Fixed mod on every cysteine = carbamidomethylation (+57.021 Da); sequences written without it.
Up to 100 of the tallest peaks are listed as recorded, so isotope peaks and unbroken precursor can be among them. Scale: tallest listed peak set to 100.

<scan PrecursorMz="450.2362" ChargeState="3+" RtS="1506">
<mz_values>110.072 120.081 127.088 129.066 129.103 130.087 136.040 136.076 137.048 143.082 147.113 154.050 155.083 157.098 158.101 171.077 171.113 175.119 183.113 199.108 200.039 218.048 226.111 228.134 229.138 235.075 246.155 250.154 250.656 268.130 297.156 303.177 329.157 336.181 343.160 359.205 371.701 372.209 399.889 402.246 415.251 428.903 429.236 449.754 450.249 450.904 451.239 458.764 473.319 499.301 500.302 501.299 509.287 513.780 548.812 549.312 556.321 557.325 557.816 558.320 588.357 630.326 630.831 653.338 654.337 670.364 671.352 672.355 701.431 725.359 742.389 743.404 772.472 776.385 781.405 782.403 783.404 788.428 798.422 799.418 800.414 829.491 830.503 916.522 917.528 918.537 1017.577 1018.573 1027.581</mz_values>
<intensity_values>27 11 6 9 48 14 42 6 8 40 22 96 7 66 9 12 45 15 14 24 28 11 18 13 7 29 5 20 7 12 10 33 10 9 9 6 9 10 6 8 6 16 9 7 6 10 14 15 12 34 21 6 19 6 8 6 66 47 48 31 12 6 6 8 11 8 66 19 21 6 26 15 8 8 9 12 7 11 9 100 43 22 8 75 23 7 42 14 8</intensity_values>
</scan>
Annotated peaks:
147.113 y_1
473.319 y_4
701.431 y_6
772.472 y_7
829.491 y_8
415.251 y_8++
916.522 y_9
458.764 y_9++
1017.577 y_10
509.287 y_10++
557.816 y_11++
235.075 b_2
129.103 y_1-H2O
130.087 y_1-NH3
548.812 y_11-H2O++
171.077 b_2-CH4SO
268.130 b_3-CH4SO
428.903 precursor-CH4SO+++
343.160 internal PTSG
429.236 precursor-CH4SO+++ 13C
549.312 y_11-H2O++ 13C
558.320 y_11++ 13C
917.528 y_9 13C
918.537 y_9 13C2
1018.573 y_10 13C
Ranked matches:
  SM(+15.99)PTSGAIDRVAK (firm)
Modified residues: oxidation on M2
Matched intensity: 30%
Bond coverage: 8 of 12
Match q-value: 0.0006
Precursor neutral mass: 1347.687 Da
Probable co-eluting peptide: VGANGPVGAR [z=2] - b_2 157.098, y_1 175.119, b_3 228.134, y_2 246.155, y_3 303.177, y_4 402.246, y_5 499.301, y_6 556.321, y_7 670.364, y_9 798.422

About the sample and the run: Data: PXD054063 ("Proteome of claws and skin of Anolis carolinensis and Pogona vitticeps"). The study's record names Anolis carolinensis and Pogona vitticeps. Experimental condition: material: back skin. Proteolysis was carried out with trypsin. Data were collected with HCD fragmentation on Orbitrap Exploris 480.